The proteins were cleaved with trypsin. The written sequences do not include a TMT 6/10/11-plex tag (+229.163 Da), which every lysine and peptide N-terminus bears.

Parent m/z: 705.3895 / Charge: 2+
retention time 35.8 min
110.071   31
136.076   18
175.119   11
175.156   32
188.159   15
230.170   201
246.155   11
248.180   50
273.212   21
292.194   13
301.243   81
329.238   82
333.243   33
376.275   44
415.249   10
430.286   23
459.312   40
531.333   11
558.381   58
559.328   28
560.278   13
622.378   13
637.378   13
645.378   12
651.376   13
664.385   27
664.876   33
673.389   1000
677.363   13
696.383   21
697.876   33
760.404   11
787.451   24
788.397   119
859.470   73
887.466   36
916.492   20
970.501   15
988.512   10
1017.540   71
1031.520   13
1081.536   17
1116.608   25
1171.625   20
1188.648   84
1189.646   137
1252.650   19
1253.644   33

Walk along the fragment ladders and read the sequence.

Precursor: m/z 705.3895; charge: 2+; neutral mass: 1408.764 Da.

y ions, from the C-terminus, starting at water plus a proton (19.018):
y1 376.275: +357.257 = K(+229.16)
y3 622.378: +246.103 = a gap consistent with M(+15.99) + V
y 1081.536: +459.158 = a gap of unknown composition
MH+ exceeds the last y ion by 328.24, corresponding to V with the terminal +229.16

b series, N-terminal residue first, counted from a proton (1.007):
b1 329.238: +328.231 = V with the terminal +229.16
b2 430.286: +101.048 = T
b3 559.328: +129.042 = E
b5 788.397: +229.069 = a gap consistent with D + N
b6 887.466: +99.069 = V
Going from the last b ion to the whole peptide (MH+ minus water): 504.30 = a gap consistent with K(+229.16) + M(+15.99)

Given the precursor mass, the b ion at 887.466 and the y ion at 376.275 break bonds that are 147.04 apart: M(+15.99)

Reading, N- to C-terminus: VTE{229.069}VM(ox)K (unresolved stretches are given as masses).

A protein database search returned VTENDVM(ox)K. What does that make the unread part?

ND accounts for the 229.069 gap (calc. 229.070).
Calculated mass 1408.764 Da; observed 1408.764 Da.

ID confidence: 99%
Annotation: whole tag at 230.17, a1 at 301.24, b1 at 329.24, y1 at 376.28, b2 at 430.29, y2-CH4SO at 459.31, a3 at 531.33, y3-CH4SO at 558.38, b3 at 559.33, y3 at 622.38, prec-CH4SO(2+) at 673.39, prec-H2O(2+) at 696.38, a5 at 760.40, y5-CH4SO at 787.45, b5 at 788.40, a6 at 859.47, b6 at 887.47, y6-CH4SO at 916.49, b7-CH4SO at 970.50, y7-CH4SO at 1017.54, y7 at 1081.54